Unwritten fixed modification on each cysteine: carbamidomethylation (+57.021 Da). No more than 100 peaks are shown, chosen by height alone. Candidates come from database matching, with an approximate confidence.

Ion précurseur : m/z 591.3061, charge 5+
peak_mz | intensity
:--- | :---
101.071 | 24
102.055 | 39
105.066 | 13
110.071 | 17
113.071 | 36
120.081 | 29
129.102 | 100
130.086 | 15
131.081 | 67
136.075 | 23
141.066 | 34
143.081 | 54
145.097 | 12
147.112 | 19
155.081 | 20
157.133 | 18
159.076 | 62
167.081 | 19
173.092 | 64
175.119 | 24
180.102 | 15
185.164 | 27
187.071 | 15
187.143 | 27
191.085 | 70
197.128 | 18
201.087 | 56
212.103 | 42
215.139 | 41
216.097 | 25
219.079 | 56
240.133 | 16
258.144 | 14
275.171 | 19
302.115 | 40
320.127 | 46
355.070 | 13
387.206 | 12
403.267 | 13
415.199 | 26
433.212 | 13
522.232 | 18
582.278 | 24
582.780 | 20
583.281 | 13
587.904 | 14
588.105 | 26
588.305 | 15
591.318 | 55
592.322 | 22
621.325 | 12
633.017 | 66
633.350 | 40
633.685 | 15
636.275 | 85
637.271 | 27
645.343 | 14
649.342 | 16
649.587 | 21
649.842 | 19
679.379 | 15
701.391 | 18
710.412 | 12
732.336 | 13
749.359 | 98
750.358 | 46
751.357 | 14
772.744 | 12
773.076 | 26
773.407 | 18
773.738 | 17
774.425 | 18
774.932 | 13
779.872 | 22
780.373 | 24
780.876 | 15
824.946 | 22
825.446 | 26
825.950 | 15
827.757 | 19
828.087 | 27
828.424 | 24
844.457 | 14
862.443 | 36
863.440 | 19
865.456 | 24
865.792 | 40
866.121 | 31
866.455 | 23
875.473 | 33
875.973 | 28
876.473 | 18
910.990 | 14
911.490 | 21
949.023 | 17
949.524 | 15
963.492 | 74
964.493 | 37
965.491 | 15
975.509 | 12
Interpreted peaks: y1 = 147.112 | y2 = 275.171 | y3 = 403.267 | y5 = 679.379 | y12 2+ = 774.425 | y13 2+ = 824.946 | y14 2+ = 875.473 | y15 2+ = 910.990 | y16 2+ = 975.509 | y20 3+ = 827.757 | y21 3+ = 865.456 | b2 = 159.076 | y1-H2O = 129.102 | y1-NH3 = 130.086 | y2-NH3 = 258.144 | y11-NH3 2+ = 701.391 | b2-H2O = 141.066 | b3-H2O = 212.103 | a2 = 131.081 | prec-NH3 5+ = 587.904 | imm(Q) = 101.071 | imm(E) = 102.055 | imm(F) = 120.081 | prec-NH3 5+ 13C = 588.105 | prec-NH3 5+ 13C2 = 588.305 | y12 2+ 13C = 774.932 | y13 2+ 13C = 825.446 | y13 2+ 13C2 = 825.950 | y20 3+ 13C = 828.087 | y20 3+ 13C2 = 828.424 | y21 3+ 13C = 865.792 | y21 3+ 13C2 = 866.121 | y21 3+ 13C3 = 866.455 | y14 2+ 13C = 875.973 | y14 2+ 13C2 = 876.473 | y15 2+ 13C = 911.490
Candidates, best first:
1) GTAELM[+15.9949]QQKEATTEQQLKELFEKQK (firm)
PTMs: oxidation on M6 | Formula: C126H210N34O45S | Calculated mass: 2951.4910 Da | Precursor mass error: +1.1 ppm | Explained intensity: 35% | From protein: Betaine--homocysteine S-methyltransferase 1 (BHMT, Q93088) | Position in protein: 378-402 | Precursor neutral mass: 2951.494 Da

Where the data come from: Taxon: Homo sapiens. Protein digestion was performed with trypsin. Fragment ions were generated by HCD.